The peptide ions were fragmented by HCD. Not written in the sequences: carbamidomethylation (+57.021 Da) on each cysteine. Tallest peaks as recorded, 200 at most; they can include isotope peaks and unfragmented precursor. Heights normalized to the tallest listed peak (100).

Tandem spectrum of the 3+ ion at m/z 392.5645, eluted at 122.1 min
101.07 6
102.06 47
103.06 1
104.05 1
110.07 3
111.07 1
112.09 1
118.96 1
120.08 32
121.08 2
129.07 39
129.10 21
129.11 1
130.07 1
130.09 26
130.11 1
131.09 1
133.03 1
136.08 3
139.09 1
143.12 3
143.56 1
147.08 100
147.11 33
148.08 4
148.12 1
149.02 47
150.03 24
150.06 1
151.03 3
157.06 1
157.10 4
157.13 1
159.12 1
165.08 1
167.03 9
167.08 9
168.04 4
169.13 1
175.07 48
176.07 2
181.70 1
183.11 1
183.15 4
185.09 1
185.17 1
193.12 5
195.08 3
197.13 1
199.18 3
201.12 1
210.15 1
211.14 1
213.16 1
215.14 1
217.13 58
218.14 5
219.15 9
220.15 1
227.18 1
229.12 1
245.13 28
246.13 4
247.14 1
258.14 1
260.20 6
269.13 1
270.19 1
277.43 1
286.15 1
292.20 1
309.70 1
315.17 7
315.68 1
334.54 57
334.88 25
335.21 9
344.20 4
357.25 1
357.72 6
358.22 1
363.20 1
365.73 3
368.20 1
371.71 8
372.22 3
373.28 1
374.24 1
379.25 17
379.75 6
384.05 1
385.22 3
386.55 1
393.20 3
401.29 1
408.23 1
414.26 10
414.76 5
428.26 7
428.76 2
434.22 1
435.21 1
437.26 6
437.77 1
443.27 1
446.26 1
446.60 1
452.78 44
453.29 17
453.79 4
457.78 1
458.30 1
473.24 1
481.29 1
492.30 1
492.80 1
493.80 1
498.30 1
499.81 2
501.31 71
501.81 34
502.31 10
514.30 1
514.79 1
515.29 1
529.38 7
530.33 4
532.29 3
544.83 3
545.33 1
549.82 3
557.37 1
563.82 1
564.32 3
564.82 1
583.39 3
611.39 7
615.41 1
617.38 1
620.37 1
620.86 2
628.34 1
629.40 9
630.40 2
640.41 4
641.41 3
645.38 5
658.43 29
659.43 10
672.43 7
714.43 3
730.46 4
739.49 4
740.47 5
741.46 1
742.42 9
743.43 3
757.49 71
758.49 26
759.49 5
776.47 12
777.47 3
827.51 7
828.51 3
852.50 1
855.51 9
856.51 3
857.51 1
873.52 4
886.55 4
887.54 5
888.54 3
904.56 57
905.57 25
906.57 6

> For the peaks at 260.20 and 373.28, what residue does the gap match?
The gap equals 113.08 and corresponds to leucine or isoleucine (L/I), which has a residue mass of 113.08.

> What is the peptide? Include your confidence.
SSPFVERLLK
Certainty: secure
Other contenders: none

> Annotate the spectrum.
102.06 (imm. E), 103.06 (imm. E iso1), 112.09 (imm. R-NH3), 120.08 (imm. F), 121.08 (imm. F iso1), 129.10 (y1-H2O+), 129.11 (imm. R), 130.09 (y1-NH3+), 131.09 (y1-NH3+ iso1), 147.08 (a2+), 147.11 (y1+), 148.08 (a2+ iso1), 148.12 (y1+ iso1), 157.06 (b2-H2O+), 157.10 (int(SP-CO)), 167.08 (int(SP-H2O)), 175.07 (b2+), 176.07 (b2+ iso1), 185.09 (int(SP)), 199.18 (int(LL-CO)), 201.12 (int(VE-CO)), 217.13 (int(PF-CO)), 218.14 (int(PF-CO) iso1), 219.15 (int(FV-CO)), 220.15 (int(FV-CO) iso1), 227.18 (int(LL)), 229.12 (int(VE)), 245.13 (int(PF)), 246.13 (int(PF) iso1), 247.14 (int(FV)), 260.20 (y2+), 270.19 (int(RL)), 286.15 (int(ER)), 334.54 (y8+++), 334.88 (y8+++ iso1), 335.21 (y8+++ iso2), 344.20 (int(PFV)), 373.28 (y3+), 379.25 (y6++), 379.75 (y6++ iso1), 385.22 (int(VER)), 452.78 (y7++), 453.29 (y7++ iso1), 453.79 (y7++ iso2), 473.24 (int(PFVE)), 492.30 (y8-H2O++), 492.80 (y8-NH3++), 498.30 (int(VERL)), 501.31 (y8++), 501.81 (y8++ iso1), 502.31 (y8++ iso2), 515.29 (b9++), 529.38 (y4+), 532.29 (int(FVER)), 544.83 (y9++), 545.33 (y9++ iso1), 640.41 (y5-H2O+), 658.43 (y5+), 659.43 (y5+ iso1), 739.49 (y6-H2O+), 740.47 (y6-NH3+), 742.42 (int(PFVERL)), 743.43 (int(PFVERL) iso1), 757.49 (y6+), 758.49 (y6+ iso1), 759.49 (y6+ iso2), 886.55 (y7-H2O+), 887.54 (y7-NH3+), 888.54 (y7-NH3+ iso1), 904.56 (y7+), 905.57 (y7+ iso1), 906.57 (y7+ iso2)